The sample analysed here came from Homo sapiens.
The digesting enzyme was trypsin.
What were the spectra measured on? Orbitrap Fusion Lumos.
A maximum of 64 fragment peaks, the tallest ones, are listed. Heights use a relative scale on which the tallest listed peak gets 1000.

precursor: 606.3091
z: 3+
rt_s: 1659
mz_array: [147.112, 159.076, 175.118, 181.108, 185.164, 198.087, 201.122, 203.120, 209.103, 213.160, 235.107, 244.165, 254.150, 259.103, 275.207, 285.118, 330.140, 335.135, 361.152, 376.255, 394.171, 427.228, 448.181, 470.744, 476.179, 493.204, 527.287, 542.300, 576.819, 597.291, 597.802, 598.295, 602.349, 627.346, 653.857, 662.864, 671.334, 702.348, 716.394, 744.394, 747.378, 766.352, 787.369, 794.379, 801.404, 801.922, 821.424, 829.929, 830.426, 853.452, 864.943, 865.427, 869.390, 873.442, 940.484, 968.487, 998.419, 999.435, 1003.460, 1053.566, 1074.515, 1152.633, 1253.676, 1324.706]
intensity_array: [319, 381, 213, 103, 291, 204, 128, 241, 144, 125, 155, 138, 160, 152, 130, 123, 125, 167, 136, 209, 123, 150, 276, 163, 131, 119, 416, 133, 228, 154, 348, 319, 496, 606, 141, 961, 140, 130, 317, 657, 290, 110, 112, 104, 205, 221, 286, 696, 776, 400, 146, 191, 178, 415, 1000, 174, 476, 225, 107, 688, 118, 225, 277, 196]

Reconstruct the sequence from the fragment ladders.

The precursor at m/z 606.3091 with charge 3+ has a neutral mass of 1815.905 Da.

Start at 19.018 (water plus a proton) and follow the y series from the C-terminus:
y1 147.112: +128.094 = K
y2 275.207: +128.095 = K
y3 376.255: +101.048 = T
y5 602.349: +226.094 = a gap that fits E + P (order open)
y6 716.394: +114.045 = N
y7 853.452: +137.058 = H
y8 940.484: +87.032 = S
y9 1053.566: +113.082 = L/I
y10 1152.633: +99.067 = V
y11 1253.676: +101.043 = T
y12 1324.706: +71.030 = A
Last y ion to MH+: 492.21 = unidentified residues

b ions: N-terminus first, starting mass one proton (1.007):
b2 159.076: +158.069 = a gap that fits A + S, or G + T (order open)
b4 330.140: +171.064 = a gap that fits G + N (order open)
b5 493.204: +163.064 = Y

Sequence with mass gaps: <gap 158.069><gap 171.064>YATVLSHN<gap 226.094>TKK. Each L may be isoleucine.

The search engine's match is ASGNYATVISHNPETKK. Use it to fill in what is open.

158.069: AS, 158.069 by calculation
171.064: GN, 171.064 by calculation
226.094: PE, 226.095 by calculation
The whole peptide comes to 1815.912 Da, against 1815.905 measured.

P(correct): 99%
Identified fragments:
y1	147.112
b2	159.076
internal VI-CO	185.164
b3-H2O	198.087
internal TV	201.122
internal VI	213.160
internal YA	235.107
internal SGN	259.103
y2	275.207
b4	330.140
internal GNY	335.135
y3	376.255
y7++	427.228
y8++	470.744
b5-NH3	476.179
b5	493.204
y9++	527.287
y10++	576.819
y5	602.349
y11++	627.346
y12-H2O++	653.857
y12++	662.864
y6	716.394
y13++	744.394
y15-NH3++	821.424
y15++	829.929
y15++ iso1	830.426
y7	853.452
y16++	873.442
y8	940.484
y9	1053.566
y10	1152.633
y11	1253.676
y12	1324.706